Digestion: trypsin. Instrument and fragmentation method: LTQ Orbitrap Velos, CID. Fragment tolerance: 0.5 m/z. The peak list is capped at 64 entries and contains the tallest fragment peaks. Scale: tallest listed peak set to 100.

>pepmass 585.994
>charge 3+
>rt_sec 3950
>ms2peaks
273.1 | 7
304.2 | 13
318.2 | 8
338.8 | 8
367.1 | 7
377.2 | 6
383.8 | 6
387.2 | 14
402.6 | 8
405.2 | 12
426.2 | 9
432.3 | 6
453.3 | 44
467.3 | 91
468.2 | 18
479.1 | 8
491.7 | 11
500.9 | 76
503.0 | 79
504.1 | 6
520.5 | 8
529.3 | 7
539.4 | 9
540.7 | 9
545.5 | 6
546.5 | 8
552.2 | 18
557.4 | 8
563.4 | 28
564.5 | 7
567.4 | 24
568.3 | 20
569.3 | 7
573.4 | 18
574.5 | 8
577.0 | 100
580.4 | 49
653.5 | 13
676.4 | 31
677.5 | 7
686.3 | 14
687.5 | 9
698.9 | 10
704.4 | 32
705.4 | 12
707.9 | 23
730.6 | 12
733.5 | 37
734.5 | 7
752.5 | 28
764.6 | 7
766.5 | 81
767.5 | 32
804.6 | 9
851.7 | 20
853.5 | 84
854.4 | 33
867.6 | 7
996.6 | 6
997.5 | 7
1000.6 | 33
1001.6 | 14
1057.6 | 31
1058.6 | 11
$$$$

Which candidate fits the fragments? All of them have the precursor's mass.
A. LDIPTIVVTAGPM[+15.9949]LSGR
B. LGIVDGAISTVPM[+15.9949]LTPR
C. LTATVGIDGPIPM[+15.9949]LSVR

A
Looking at matched b and y ions, we get 16 for A, 3 for B and 1 for C.

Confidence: very high, 98%
Ion assignments: 338.8: y_6^2, 402.6: y_8^2, 426.2: b_8^2, 432.3: y_4, 453.3: y_9^2, 503.0: y_10^2, 540.7: b_11^2, 552.2: y_11^2, 653.5: b_6, 676.4: y_6, 677.5: y_6 13C, 707.9: y_14^2, 733.5: y_7, 752.5: b_7, 764.6: y_15^2, 804.6: y_8, 851.7: b_8